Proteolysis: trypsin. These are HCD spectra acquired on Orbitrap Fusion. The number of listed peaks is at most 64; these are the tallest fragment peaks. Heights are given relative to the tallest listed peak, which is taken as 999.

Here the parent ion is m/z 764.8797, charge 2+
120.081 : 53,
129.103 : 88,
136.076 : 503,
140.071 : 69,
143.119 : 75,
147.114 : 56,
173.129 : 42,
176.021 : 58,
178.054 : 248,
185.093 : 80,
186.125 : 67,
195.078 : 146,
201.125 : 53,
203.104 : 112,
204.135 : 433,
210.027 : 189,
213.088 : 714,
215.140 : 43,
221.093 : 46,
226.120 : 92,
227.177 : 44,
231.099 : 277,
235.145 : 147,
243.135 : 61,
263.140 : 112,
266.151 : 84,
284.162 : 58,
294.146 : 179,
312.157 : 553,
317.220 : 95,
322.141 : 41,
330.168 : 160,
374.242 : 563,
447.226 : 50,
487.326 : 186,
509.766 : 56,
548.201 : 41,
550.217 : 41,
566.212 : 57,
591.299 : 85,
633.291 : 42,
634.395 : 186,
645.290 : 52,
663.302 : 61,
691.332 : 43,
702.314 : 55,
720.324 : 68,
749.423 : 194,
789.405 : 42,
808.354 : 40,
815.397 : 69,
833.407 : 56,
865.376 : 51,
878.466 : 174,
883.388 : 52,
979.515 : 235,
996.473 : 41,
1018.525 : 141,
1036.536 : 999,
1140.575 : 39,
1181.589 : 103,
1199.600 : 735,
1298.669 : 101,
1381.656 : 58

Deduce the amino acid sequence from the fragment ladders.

Precursor record: m/z 764.8797 | charge 2+ | neutral mass 1527.745 Da.

y series, read from the C-terminus, beginning at water plus a proton (19.018):
y1 147.114: +128.096 = K
y2 204.135: +57.021 = G
y3 317.220: +113.085 = L/I
y4 374.242: +57.022 = G
y5 487.326: +113.084 = L/I
y6 634.395: +147.069 = F
y7 749.423: +115.028 = D
y8 878.466: +129.043 = E
y9 979.515: +101.049 = T
y10 1036.536: +57.021 = G
y11 1199.600: +163.064 = Y
y12 1298.669: +99.069 = V
Whole peptide (MH+) minus the last y ion: 230.08 = possibly E + T

b series from the N-terminal end, starting value H+ (1.007):
b2 231.099: +230.092 = possibly E + T, or M + V
b3 330.168: +99.069 = V

So far the sequence reads <230.092>VYGTEDFLGLGK, with masses in place of the unread parts. L = Leu or Ile.

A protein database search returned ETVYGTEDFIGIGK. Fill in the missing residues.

ET accounts for the 230.092 gap (calc. 230.090).
Total: 1527.746 Da calculated, 1527.745 Da from the precursor.

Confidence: high
Fragment matches:
- y10, 1036.54
- y11, 1199.60
- b2-H2O, 213.09
- y4, 374.24
- b3-H2O, 312.16
- Imm-Y, 136.08
- y2, 204.14
- b2, 231.10
- y9, 979.52
- y7, 749.42
- y5, 487.33
- y6, 634.40
- y8, 878.47
- b3, 330.17
- VY-CO internal, 235.15
- y10-H2O, 1018.53
- a2, 203.10
- VY internal, 263.14
- y11-H2O, 1181.59
- y12, 1298.67
- y3, 317.22
- y1-H2O, 129.10
- y11-H2O^2, 591.30
- y2-H2O, 186.13
- y1, 147.11
- y10-H2O^2, 509.77
- TV internal, 201.13
- Imm-F, 120.08
- YG internal, 221.09
- b6-H2O, 633.29
- TV-CO internal, 173.13
- YGT internal, 322.14